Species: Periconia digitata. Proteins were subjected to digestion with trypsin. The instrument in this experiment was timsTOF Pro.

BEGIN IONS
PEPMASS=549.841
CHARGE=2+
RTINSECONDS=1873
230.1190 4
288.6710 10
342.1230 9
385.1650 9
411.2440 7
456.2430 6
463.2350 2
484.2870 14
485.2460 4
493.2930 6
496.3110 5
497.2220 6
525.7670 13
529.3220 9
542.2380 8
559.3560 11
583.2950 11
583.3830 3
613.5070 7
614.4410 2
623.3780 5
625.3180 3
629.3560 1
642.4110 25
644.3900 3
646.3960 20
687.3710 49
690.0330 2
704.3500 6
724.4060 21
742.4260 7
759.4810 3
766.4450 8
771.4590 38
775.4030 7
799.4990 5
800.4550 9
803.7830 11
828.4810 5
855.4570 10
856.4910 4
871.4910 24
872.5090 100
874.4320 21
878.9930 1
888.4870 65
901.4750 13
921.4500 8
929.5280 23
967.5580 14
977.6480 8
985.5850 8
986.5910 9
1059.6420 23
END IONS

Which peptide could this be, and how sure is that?
#1 LLTELATLPK (probable, 95%)

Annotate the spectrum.
  872.5090 y8
  771.4590 y7
  642.4110 y6
  724.4060 b7-H2O
  967.5580 y9-H2O
  484.2870 y9-H2O²⁺
  855.4570 y8-NH3
  529.3220 y5
  986.5910 y9 iso1
  985.5850 y9
  742.4260 b7
  493.2930 y9²⁺
  623.3780 b6-H2O

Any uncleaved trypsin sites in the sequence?
Count: 0.